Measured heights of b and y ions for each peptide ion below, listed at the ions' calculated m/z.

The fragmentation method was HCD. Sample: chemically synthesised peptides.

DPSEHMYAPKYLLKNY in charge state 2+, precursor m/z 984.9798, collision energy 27
296.124; 73 "y2"
424.219; 189 "y3"
537.303; 56 "y4"
566.221; 146 "b5"
650.387; 50 "y5"
697.261; 166 "b6"
770.903; 113 "y12++"
773.374; 63 "b13++"
837.421; 380 "b14++"
860.324; 141 "b7"
878.940; 65 "y14++"
894.443; 309 "b15++"
927.466; 1000 "y15++"
931.361; 196 "b8"
1038.598; 185 "y8"
1109.635; 105 "y9"
1272.699; 74 "y10"
1403.739; 65 "y11"

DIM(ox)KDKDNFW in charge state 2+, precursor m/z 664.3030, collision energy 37
205.097; 1000 "y1"
229.118; 816 "b2"
310.141; 44 "b5++"
352.166; 463 "y2"
376.154; 272 "b3"
431.702; 62 "b7++"
466.208; 32 "y3"
488.724; 61 "b8++"
504.249; 59 "b4"
550.247; 82 "y8++"
562.258; 32 "b9++"
606.790; 32 "y9++"
619.276; 162 "b5"
709.330; 126 "y5"
747.371; 55 "b6"
824.357; 204 "y6"
862.398; 124 "b7"
952.452; 312 "y7"
976.440; 99 "b8"
1099.488; 65 "y8"
1123.509; 39 "b9"

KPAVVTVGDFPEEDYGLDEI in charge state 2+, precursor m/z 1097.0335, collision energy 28
132.102; 20 "y1"
226.155; 55 "b2"
261.145; 75 "y2"
297.192; 46 "b3"
376.171; 136 "y3"
396.261; 220 "b4"
489.255; 63 "y4"
495.329; 371 "b5"
546.277; 106 "y5"
596.377; 196 "b6"
620.832; 39 "b12++"
685.354; 48 "b13++"
695.445; 579 "b7"
709.340; 151 "y6"
742.867; 376 "b14++"
752.466; 70 "b8"
824.367; 134 "y7"
852.909; 219 "b16++"
867.493; 385 "b9"
909.451; 98 "b17++"
966.965; 165 "b18++"
1014.562; 1000 "b10"
1031.486; 102 "b19++"
1111.615; 39 "b11"
1179.505; 288 "y10"
1240.657; 111 "b12"
1326.574; 46 "y11"
1369.700; 151 "b13"
1484.727; 91 "b14"

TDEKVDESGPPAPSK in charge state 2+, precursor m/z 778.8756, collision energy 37
147.113; 153 "y1"
217.082; 330 "b2"
234.145; 242 "y2"
331.198; 1000 "y3"
346.124; 171 "b3"
402.235; 93 "y4"
474.219; 75 "b4"
499.287; 117 "y5"
529.735; 24 "b10++"
573.288; 225 "b5"
596.340; 489 "y6"
606.317; 88 "y12++"
653.362; 232 "y7"
670.838; 72 "y13++"
688.315; 82 "b6"
728.352; 28 "y14++"
740.394; 242 "y8"
817.357; 29 "b7"
869.436; 168 "y9"
904.389; 8 "b8"
961.411; 111 "b9"
984.463; 549 "y10"
1058.464; 11 "b10"
1083.532; 435 "y11"
1211.627; 54 "y12"
1226.554; 55 "b12"
1340.669; 8 "y13"

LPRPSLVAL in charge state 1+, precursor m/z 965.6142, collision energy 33
367.245; 455 "b3"
599.376; 165 "y6"
664.414; 40 "b6"
755.477; 197 "y7"
763.482; 67 "b7"
834.520; 120 "b8"
852.530; 1000 "y8"

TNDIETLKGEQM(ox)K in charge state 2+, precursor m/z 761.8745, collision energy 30
147.113; 99 "y1"
216.098; 275 "b2"
294.148; 140 "y2"
331.125; 1000 "b3"
422.207; 58 "y3"
444.209; 140 "b4"
540.274; 62 "y9++"
551.249; 30 "y4"
573.251; 126 "b5"
596.816; 186 "y10++"
608.271; 467 "y5"
654.329; 212 "y11++"
674.299; 83 "b6"
711.351; 116 "y12++"
736.366; 329 "y6"
787.383; 79 "b7"
849.450; 156 "y7"
950.498; 330 "y8"
972.500; 19 "b9"
1079.540; 528 "y9"
1101.542; 73 "b10"
1192.624; 119 "y10"
1229.601; 78 "b11"
1307.651; 132 "y11"

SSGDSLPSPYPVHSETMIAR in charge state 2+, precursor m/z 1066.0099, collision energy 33
175.071; 39 "b2"
175.119; 124 "y1"
246.156; 46 "y2"
347.120; 178 "b4"
434.152; 134 "b5"
547.236; 171 "b6"
570.795; 293 "y10++"
591.328; 144 "y5"
700.853; 365 "y12++"
720.371; 37 "y6"
731.321; 40 "b8"
744.369; 100 "y13++"
792.896; 813 "y14++"
807.403; 251 "y7"
849.438; 92 "y15++"
892.954; 82 "y16++"
944.462; 354 "y8"
978.978; 34 "y18++"
1043.530; 99 "y9"
1140.583; 1000 "y10"
1303.646; 103 "y11"
1400.699; 436 "y12"
1487.731; 156 "y13"
1584.784; 708 "y14"

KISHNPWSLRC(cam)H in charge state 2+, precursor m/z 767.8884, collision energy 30
156.077; 203 "y1"
242.186; 28 "b2"
316.107; 57 "y2"
329.218; 36 "b3"
466.277; 218 "b4"
472.209; 79 "y3"
478.232; 15 "y7++"
535.253; 75 "y8++"
580.320; 285 "b5"
585.293; 61 "y4"
603.783; 128 "y9++"
610.338; 34 "b10++"
647.299; 483 "y10++"
672.325; 127 "y5"
677.373; 18 "b6"
690.354; 96 "b11++"
703.841; 150 "y11++"
858.404; 50 "y6"
863.452; 28 "b7"
950.484; 17 "b8"
955.457; 1000 "y7"
1063.568; 24 "b9"
1069.500; 325 "y8"
1206.558; 68 "y9"
1219.669; 15 "b10"
1293.591; 85 "y10"

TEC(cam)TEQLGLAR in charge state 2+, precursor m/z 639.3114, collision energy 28
175.119; 262 "y1"
231.098; 671 "b2"
246.156; 233 "y2"
391.128; 316 "b3"
416.262; 634 "y4"
524.266; 1000 "y9++"
529.346; 311 "y5"
588.788; 109 "y10++"
657.404; 384 "y6"
786.447; 654 "y7"
887.495; 757 "y8"
1047.525; 985 "y9"

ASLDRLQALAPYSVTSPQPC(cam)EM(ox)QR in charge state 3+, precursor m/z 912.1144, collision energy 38
175.119; 202 "y1"
303.178; 83 "y2"
418.673; 97 "y6++"
428.238; 50 "b8++"
450.213; 67 "y3"
531.229; 35 "y8++"
543.289; 58 "b5"
579.255; 49 "y4"
656.373; 53 "b6"
739.286; 78 "y5"
784.431; 107 "b7"
836.339; 410 "y6"
855.468; 303 "b8"
964.398; 47 "y7"
968.552; 355 "b9"
1039.589; 1000 "b10"
1061.450; 285 "y8"
1148.482; 74 "y9"
1249.530; 85 "y10"
1299.706; 70 "b12"
1386.738; 75 "b13"

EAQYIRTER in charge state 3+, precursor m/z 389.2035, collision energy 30
175.119; 185 "y1"
201.087; 8 "b2"
281.159; 267 "y4++"
304.162; 29 "y2"
329.146; 1 "b3"
337.701; 403 "y5++"
405.209; 117 "y3"
419.233; 1000 "y6++"
483.262; 417 "y7++"
518.780; 131 "y8++"
561.310; 8 "y4"
837.458; 5 "y6"
862.442; 2 "b7"

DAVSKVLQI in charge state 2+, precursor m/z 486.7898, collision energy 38
132.102; 351 "y1"
187.071; 1000 "b2"
260.160; 148 "y2"
286.140; 190 "b3"
357.213; 20 "b7++"
373.172; 113 "b4"
373.245; 86 "y3"
472.313; 15 "y4"
501.267; 62 "b5"
600.335; 188 "b6"
687.440; 183 "y6"
713.419; 64 "b7"
786.508; 35 "y7"
841.478; 8 "b8"

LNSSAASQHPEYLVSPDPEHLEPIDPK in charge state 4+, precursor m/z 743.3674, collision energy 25
147.113; 34 "y1"
228.134; 450 "b2"
244.166; 1000 "y2"
315.166; 87 "b3"
402.198; 23 "b4"
473.235; 12 "b5"
474.761; 33 "y8++"
544.273; 10 "b6"
569.329; 32 "y5"
587.809; 205 "y10++"
643.294; 35 "b12++"
692.349; 46 "y18+++"
693.849; 76 "y12++"
698.372; 30 "y6"
699.836; 33 "b13++"
737.365; 171 "y13++"
738.036; 89 "y19+++"
749.370; 21 "b14++"
786.899; 52 "y14++"
792.886; 16 "b15++"
809.732; 113 "y21+++"
811.456; 29 "y7"
833.411; 197 "y22+++"
833.731; 270 "b23+++"
857.091; 222 "y23+++"
886.101; 210 "y24+++"
896.422; 21 "b9"
909.768; 83 "b25+++"
915.112; 532 "y25+++"
947.453; 52 "b18++"
953.126; 114 "y26+++"
1038.020; 53 "y18++"
1497.733; 17 "b14"

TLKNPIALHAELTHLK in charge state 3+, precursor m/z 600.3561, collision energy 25
147.113; 180 "y1"
215.139; 271 "b2"
260.197; 232 "y2"
457.277; 155 "b4"
474.767; 224 "y8++"
494.801; 180 "b9++"
671.896; 562 "y12++"
728.917; 1000 "y13++"
770.436; 181 "b14++"
792.965; 713 "y14++"
811.467; 294 "y7"
826.978; 198 "b15++"